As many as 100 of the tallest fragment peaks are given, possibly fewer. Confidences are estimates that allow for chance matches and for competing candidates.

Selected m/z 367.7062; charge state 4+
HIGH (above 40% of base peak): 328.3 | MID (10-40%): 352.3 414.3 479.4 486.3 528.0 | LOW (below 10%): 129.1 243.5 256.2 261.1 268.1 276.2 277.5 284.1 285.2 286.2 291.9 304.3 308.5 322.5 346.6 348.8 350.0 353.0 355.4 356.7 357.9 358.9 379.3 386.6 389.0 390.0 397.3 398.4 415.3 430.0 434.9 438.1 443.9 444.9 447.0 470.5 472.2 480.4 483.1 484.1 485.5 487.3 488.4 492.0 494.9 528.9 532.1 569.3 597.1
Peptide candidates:
1) REKPAERDPLTR (99%)
Calculated monoisotopic mass: 1466.7954 Da
Precursor mass error: +0.2 ppm
Explained intensity: 71%
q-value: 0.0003
Protein: Glutamate synthase [NADPH] small chain (gltB, O34399)
Location: 12-23
Species: Bacillus subtilis
Residues the ladder does not order: R1-K3, E6-D8, P9-L10, T11-R12
Peak assignments:
* 129.1 = a1
* 276.2 = y2
* 328.3 = b8³⁺
* 352.3 = y9³⁺
* 414.3 = b3
* 415.3 = b3 iso1
* 443.9 = y7²⁺
* 479.4 = y8²⁺
* 486.3 = y4
* 487.3 = y4 iso1
* 492.0 = b8²⁺
* 528.0 = y9²⁺

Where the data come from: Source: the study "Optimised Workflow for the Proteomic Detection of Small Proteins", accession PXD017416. This one is from Bacillus subtilis subsp. subtilis str. 168. Sample details: strain: 168 trp+; material: cells (intracellular proteins); extract: Arg-C digest; method: LTQ Orbitrap Elite, CID. These are CID spectra. Fragment m/z values are accurate only to about 0.5.